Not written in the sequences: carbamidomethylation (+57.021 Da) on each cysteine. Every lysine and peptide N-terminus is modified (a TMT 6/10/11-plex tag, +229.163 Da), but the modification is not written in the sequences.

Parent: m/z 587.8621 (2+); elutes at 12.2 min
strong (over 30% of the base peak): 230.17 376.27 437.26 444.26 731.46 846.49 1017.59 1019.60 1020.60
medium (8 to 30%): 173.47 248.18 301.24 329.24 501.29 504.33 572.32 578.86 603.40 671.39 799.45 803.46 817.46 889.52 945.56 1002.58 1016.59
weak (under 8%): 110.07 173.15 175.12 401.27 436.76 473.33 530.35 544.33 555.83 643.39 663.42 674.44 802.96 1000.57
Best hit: VN(deam)GAVQK
ID confidence: 99%
Modifications: deamidation on N2
Molecular formula: C46[13C]8H93N11[15N]2O15
Mass error: -2.3 ppm
Cleavages seen: 6 of 6
Protein match: 60S ribosomal protein l21-like protein (CTHT_0011760, G0S0Z3)
Measured neutral mass: 1173.710 Da
Fragment annotation: 230.17: tag ion, 731.46: y5, 444.26: b2, 846.49: y6, 376.27: y1, 504.33: y2, 671.39: b5, 572.32: b4, 329.24: b1, 301.24: a1, 799.45: b6, 603.40: y3, 578.86: prec-H2O++, 501.29: b3, 544.33: a4, 674.44: y4, 643.39: a5

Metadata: The sample derives from Thermochaetoides thermophila. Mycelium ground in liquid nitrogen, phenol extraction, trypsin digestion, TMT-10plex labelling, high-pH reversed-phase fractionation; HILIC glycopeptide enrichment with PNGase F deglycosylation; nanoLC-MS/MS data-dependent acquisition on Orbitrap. Sample conditions: strain: CGMCC 3.17990; material: mycelium; medium: CCM medium; time: 3 days growth; temperature: 30, 50 and 55 °C mixed in one TMT set; fraction: 1. Proteins were cut into peptides with trypsin. Recorded with HCD fragmentation (instrument: Q Exactive Plus).